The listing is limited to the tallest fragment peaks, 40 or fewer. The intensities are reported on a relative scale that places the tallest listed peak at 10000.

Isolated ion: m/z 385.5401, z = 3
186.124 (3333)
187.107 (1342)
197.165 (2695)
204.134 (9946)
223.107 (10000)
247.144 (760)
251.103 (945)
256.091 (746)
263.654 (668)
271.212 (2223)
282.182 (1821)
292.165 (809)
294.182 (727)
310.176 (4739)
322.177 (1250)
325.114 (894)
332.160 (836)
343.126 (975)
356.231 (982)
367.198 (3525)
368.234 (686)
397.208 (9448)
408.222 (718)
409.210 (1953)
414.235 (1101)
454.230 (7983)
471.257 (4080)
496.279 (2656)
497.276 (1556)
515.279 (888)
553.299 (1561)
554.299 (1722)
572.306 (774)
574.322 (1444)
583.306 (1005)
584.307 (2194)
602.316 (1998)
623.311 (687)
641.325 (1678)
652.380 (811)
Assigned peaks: 204.134 = y_1, 367.198 = y_2, 454.230 = y_3, 553.299 = y_4, 414.235 = b_4, 515.279 = b_5, 602.316 = b_6, 186.124 = y_1-H2O, 187.107 = y_1-NH3, 282.182 = b_3-NH3, 397.208 = b_4-NH3, 497.276 = b_5-H2O, 584.307 = b_6-H2O, 271.212 = a_3, 574.322 = a_6, 223.107 = int. SY-CO, 251.103 = int. SY
First choice: KIGDTSVSYK(cam)
ID confidence: 35%
Other possibilities: (cam)-KIGDTSVSYK (prob. 30%); K(cam)IGDTSVSYK (prob. 25%)
Protein match: Lamin-B1 (LMNB1, P20700)

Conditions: The proteins had been digested by trypsin. Setup: Q Exactive, HCD.